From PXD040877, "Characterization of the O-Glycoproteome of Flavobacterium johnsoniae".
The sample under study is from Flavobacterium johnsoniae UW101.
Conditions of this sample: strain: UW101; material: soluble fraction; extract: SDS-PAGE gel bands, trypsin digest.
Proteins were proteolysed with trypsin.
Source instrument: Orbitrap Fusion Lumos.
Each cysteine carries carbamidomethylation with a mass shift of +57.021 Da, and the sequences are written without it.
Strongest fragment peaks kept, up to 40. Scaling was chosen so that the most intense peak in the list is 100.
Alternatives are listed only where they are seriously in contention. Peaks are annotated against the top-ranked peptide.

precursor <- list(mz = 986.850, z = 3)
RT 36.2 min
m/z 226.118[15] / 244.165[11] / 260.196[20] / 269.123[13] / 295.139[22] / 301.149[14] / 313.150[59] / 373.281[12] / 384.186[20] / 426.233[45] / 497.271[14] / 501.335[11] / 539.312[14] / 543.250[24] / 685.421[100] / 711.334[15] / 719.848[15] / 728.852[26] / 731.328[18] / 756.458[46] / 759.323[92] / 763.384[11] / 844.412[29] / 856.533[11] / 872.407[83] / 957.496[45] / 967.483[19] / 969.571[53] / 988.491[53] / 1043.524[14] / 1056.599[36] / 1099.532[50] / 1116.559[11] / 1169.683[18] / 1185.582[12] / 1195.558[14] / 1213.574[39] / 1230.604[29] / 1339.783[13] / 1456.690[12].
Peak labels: 260.196: y2 | 269.123: b2-NH3 | 295.139: int. PSQ-H2O | 301.149: int. SNV | 313.150: int. PSQ | 373.281: y3 | 384.186: int. APSQ | 426.233: int. PSQI | 501.335: y4 | 539.312: int. PSQII | 543.250: b4 | 685.421: y6 | 719.848: b12-H2O^2+ | 728.852: b12^2+ | 731.328: a6 | 756.458: y7 | 759.323: b6 | 844.412: a7 | 872.407: b7 | 967.483: b8-H2O | 969.571: y9 | 1056.599: y10 | 1099.532: b9 | 1169.683: y11 | 1185.582: a10 | 1195.558: b10-H2O | 1213.574: b10 | 1339.783: y13 | 1456.690: b12
Match: ERQESELINNKDYGLLSNVAPSQIIK
Confidence: very strong
Modified residues: none | Molecular formula: C128H212N36O44 | Cleavages seen: 15 of 25 | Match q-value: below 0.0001 | From protein: Type 2A encapsulin shell protein SrpI-like domain-containing protein (Fjoh_4654, A5FAW8) | Residues: 127-152 | Observed mass: 2957.528 Da | Order not shown by the fragments: E1-E4, S5-E6, I8-N9, K11-D12, G14-L15, N18-V19, P21-S22, I25-K26